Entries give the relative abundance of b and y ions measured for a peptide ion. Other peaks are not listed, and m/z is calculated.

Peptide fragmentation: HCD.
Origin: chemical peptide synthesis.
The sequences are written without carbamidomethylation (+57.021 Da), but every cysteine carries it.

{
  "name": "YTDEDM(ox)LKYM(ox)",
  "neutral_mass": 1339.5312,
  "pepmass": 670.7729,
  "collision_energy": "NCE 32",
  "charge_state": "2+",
  "ions": {"1177.475": [280, "y9+"],"1175.493": [40, "b9+"],"1076.427": [649, "y8+"],"1012.429": [819, "b8+"],"961.401": [240, "y7+"],"884.334": [20, "b7+"],"832.358": [500, "y6+"],"771.250": [60, "b6+"],"717.331": [340, "y5+"],"624.215": [70, "b5+"],"589.241": [50, "y9++"],"570.296": [460, "y4+"],"538.717": [30, "y8++"],"509.188": [60, "b4+"],"506.718": [90, "b8++"],"481.204": [80, "y7++"],"457.212": [999, "y3+"],"380.145": [220, "b3+"],"329.117": [739, "y2+"],"265.118": [719, "b2+"],"166.053": [519, "y1+"]}
}

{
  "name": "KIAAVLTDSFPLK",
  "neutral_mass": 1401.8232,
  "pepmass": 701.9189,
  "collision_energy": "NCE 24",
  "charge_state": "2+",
  "ions": {"1274.735": [389, "y12+"],"1256.725": [100, "b12+"],"1161.651": [999, "y11+"],"1143.641": [22, "b11+"],"1090.614": [289, "y10+"],"1046.588": [222, "b10+"],"1019.577": [344, "y9+"],"920.509": [711, "y8+"],"899.520": [55, "b9+"],"812.488": [278, "b8+"],"807.425": [422, "y7+"],"706.377": [155, "y6+"],"697.461": [89, "b7+"],"637.871": [33, "y12++"],"596.413": [266, "b6+"],"591.350": [389, "y5+"],"572.324": [44, "b11++"],"504.318": [78, "y4+"],"483.329": [466, "b5+"],"384.261": [200, "b4+"],"357.250": [500, "y3+"],"313.223": [155, "b3+"],"260.197": [33, "y2+"],"242.186": [289, "b2+"],"147.113": [122, "y1+"]}
}

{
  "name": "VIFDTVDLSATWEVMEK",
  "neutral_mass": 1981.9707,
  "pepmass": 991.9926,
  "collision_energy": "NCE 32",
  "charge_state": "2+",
  "ions": {"1770.825": [160, "y15+"],"1623.757": [200, "y14+"],"1508.730": [150, "y13+"],"1407.682": [300, "y12+"],"1308.614": [799, "y11+"],"1193.587": [400, "y10+"],"1080.503": [919, "y9+"],"993.471": [420, "y8+"],"922.434": [390, "y7+"],"821.386": [440, "y6+"],"790.398": [110, "b7+"],"635.307": [390, "y5+"],"576.303": [180, "b5+"],"506.264": [519, "y4+"],"475.255": [180, "b4+"],"407.196": [559, "y3+"],"360.228": [120, "b3+"],"276.155": [200, "y2+"],"213.160": [999, "b2+"],"147.113": [200, "y1+"]}
}